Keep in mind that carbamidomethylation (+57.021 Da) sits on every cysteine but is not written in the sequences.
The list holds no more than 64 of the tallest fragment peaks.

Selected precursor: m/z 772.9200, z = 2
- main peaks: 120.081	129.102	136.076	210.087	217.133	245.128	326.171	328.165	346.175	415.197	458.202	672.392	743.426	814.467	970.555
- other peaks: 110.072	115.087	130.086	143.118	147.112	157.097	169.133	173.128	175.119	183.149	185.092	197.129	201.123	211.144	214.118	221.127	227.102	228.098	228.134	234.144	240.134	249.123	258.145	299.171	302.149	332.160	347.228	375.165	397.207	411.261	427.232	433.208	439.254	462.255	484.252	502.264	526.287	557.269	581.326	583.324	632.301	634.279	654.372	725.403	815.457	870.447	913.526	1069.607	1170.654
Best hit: (+43.01)-SPFTVGVAAPLDLSK
Assignment confidence: 99%
Runners-up: n/a
Mods: carbamylation on the N-terminus
Elemental formula: C70H113N17O22
Calculated monoisotopic mass: 1543.8246 Da
Precursor error: +0.5 ppm
Cleavages seen: 11 of 14
Protein: Filamin-B (FLNB, O75369)
Organism: Homo sapiens
Neutral mass: 1543.825 Da
Residues the ladder does not order: S1-P2, T4-V5, P10-L11
Matched peaks:
- 147.112: y1
- 234.144: y2
- 347.228: y3
- 462.255: y4
- 672.392: y6
- 743.426: y7
- 814.467: y8
- 913.526: y9
- 970.555: y10
- 228.098: b2
- 375.165: b3
- 632.301: b6
- 129.102: y1-H2O
- 130.086: y1-NH3
- 210.087: b2-H2O
- 458.202: b4-H2O
- 557.269: b5-H2O
- 157.097: internal VG
- 173.128: internal TV-CO
- 183.149: internal PL-CO
- 201.123: internal TV
- 211.144: internal PL
- 217.133: internal PF-CO
- 221.127: internal FT-CO
- 228.134: internal GVA
- 240.134: internal AAP
- 245.128: internal PF
- 249.123: internal FT
- 258.145: internal TVG
- 299.171: internal GVAA
- 326.171: internal PLD
- 328.165: internal PFT-H2O
- 346.175: internal PFT
- 397.207: internal APLD
- 439.254: internal PLDL
- 502.264: internal PFTVG
- 526.287: internal PLDLS
- 120.081: Imm-F

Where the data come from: Taxonomy: Homo sapiens. Sample details: material: lung tissue; clinical group: lung squamous cell carcinoma tumor; method: label-free LC-MS/MS, Q Exactive, basic reversed-phase fractionation; fraction: bRPLC fraction 06. The peptides result from digestion with trypsin. These are HCD spectra.